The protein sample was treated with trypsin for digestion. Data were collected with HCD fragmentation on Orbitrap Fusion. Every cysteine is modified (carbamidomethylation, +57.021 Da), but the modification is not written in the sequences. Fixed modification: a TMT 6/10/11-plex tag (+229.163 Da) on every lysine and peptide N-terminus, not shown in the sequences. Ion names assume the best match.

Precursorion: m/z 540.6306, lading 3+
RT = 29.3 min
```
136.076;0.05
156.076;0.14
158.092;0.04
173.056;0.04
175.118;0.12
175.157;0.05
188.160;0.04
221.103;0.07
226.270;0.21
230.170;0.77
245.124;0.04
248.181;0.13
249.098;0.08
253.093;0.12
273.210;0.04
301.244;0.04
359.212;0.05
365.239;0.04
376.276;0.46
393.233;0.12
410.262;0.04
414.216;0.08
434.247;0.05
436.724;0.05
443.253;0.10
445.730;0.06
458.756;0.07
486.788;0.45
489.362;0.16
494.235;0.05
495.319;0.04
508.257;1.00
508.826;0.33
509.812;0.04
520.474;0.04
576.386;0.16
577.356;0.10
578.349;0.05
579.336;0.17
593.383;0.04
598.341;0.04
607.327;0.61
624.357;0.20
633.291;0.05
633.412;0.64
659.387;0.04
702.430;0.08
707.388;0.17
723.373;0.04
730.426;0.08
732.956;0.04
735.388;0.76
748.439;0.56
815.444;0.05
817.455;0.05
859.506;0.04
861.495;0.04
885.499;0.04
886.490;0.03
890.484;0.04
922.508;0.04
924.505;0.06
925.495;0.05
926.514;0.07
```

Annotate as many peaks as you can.
| m/z | ion |
|---|---|
| 376.276 | y1 |
| 489.362 | y2 |
| 576.386 | y3 |
| 633.412 | y4 |
| 748.439 | y5 |
| 885.499 | y6 |
| 443.253 | y6(2+) |
| 393.233 | b1 |
| 508.257 | b2 |
| 607.327 | b3 |
| 735.388 | b4 |
| 436.724 | b5(2+) |
| 494.235 | b6(2+) |
| 730.426 | y5-H2O |
| 434.247 | y6-H2O(2+) |
| 365.239 | a1 |
| 579.336 | a3 |
| 707.388 | a4 |
| 173.056 | internal-N(+0.98)G |
| 253.093 | internal-HN(+0.98) |
| 136.076 | Y immonium |
| 230.170 | whole tag |

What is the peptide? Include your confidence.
{"YDVQHN(+0.98)GSLK": "99%"}

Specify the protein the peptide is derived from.
Inositol hexakisphosphate and diphosphoinositol-pentakisphosphate kinase 2 (PPIP5K2, O43314), residues 732 to 741.

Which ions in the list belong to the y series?
y1, y2, y3, y4, y5 and y6.

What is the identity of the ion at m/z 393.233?
The signal at m/z 393.233 is annotated b1: the first residue (Y), charge 1+.